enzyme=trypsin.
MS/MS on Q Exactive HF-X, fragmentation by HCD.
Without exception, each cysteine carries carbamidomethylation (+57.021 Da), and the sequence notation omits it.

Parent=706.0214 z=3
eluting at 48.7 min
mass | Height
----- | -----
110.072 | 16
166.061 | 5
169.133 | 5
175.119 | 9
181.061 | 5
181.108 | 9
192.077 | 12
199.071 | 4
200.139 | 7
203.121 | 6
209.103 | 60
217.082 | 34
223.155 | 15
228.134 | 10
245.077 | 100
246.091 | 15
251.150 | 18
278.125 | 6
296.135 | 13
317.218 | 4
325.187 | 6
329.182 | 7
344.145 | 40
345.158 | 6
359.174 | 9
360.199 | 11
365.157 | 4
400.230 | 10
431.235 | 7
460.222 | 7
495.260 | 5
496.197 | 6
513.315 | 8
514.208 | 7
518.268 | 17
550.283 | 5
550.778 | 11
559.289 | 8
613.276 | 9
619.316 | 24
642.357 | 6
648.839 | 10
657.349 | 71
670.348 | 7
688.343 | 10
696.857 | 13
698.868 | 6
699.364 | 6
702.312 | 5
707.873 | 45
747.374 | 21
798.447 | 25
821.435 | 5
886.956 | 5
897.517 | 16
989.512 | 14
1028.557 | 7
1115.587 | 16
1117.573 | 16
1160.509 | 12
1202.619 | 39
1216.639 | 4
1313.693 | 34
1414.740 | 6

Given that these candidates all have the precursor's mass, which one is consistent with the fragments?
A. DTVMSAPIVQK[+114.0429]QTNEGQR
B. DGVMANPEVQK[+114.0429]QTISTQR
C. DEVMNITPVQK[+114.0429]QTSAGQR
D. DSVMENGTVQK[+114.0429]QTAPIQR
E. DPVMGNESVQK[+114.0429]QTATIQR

C (DEVMNITPVQK[+114.0429]QTSAGQR). Matched b and y ions: 6 for A, 1 for B, 20 for C, 2 for D and 1 for E.

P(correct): 99%
Interpreted peaks: 175.119 is y1, 200.139 is internal NI-28, 217.082 is a2, 228.134 is internal NI, 245.077 is b2, 246.091 is internal MN, 325.187 is internal PVQ, 329.182 is internal NIT, 344.145 is b3, 345.158 is internal VMN, 359.174 is internal MNI, 360.199 is y3, 431.235 is y4, 460.222 is internal MNIT, 495.260 is y8^2+, 518.268 is y5, 550.283 is y9-18^2+, 550.778 is y9-17^2+, 559.289 is y9^2+, 619.316 is y6, 648.839 is y11-17^2+, 657.349 is y11^2+, 698.868 is y12-18^2+, 699.364 is y12-17^2+, 702.312 is b6, 707.873 is y12^2+, 747.374 is y7, 821.435 is y14^2+, 886.956 is y15^2+, 989.512 is y8, 1117.573 is y9, 1216.639 is y10, 1313.693 is y11, 1414.740 is y12
Likely interfering peptide: AHSSMVGVELPQR (2+, m/z 705.86): 209.103 is b2, 296.135 is b3, 400.230 is y3, 513.315 is y4, 514.208 is b5, 613.276 is b6, 642.357 is y5, 798.447 is y7, 897.517 is y8, 1028.557 is y9, 1115.587 is y10, 1202.619 is y11